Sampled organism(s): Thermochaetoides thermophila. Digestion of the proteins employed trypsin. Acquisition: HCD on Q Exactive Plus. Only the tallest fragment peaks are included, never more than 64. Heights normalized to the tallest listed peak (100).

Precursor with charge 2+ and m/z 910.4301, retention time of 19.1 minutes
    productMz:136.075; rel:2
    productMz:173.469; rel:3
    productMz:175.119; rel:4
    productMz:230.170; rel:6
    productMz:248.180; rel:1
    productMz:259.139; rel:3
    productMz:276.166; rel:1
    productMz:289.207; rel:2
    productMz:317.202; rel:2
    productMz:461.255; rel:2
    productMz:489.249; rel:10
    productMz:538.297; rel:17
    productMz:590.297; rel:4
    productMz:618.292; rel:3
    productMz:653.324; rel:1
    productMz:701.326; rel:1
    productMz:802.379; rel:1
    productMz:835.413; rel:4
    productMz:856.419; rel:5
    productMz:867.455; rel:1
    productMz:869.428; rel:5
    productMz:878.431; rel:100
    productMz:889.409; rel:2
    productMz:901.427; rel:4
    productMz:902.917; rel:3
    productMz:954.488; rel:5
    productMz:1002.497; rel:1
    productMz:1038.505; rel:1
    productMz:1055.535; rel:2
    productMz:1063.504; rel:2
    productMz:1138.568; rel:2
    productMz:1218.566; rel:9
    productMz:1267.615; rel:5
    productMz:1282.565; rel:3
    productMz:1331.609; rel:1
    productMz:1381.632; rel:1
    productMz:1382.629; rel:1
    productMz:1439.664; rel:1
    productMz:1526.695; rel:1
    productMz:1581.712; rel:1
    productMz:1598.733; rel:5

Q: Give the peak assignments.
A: 175.119 [y1 +R], 276.166 [y2 +T], 538.297 [y4 +YV], 653.324 [y5 +D], 867.455 [y7 +LT], 954.488 [y8 +S], 1055.535 [y9 +T], 1331.609 [y11 +EM[Oxidation]], 317.202 [b1 +[TMT6plex]-S], 489.249 [b3 +GD], 618.292 [b4 +E], 1282.565 [b10], 259.139 [y2-NH3], 1038.505 [y9-NH3], 1138.568 [y10-CH4SO], 1267.615 [y11-CH4SO], 1439.664 [y13-CH4SO], 701.326 [b5-CH4SO], 802.379 [b6-CH4SO], 889.409 [b7-CH4SO], 1002.497 [b8-CH4SO], 1218.566 [b10-CH4SO], 1381.632 [b11-CH4SO], 1526.695 [b12-H2O], 289.207 [a1], 461.255 [a3], 590.297 [a4], 878.431 [parent-CH4SO++], 901.427 [parent-H2O++], 136.075 [imm(Y)], 230.170 [cleaved tag], 1382.629 [b11-CH4SO isotope]

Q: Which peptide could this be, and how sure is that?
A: [TMT6plex]-SGDEM[Oxidation]TSLTDYVTR, probability 99%

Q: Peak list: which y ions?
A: y1, y2, y4, y5, y7, y8, y9 and y11.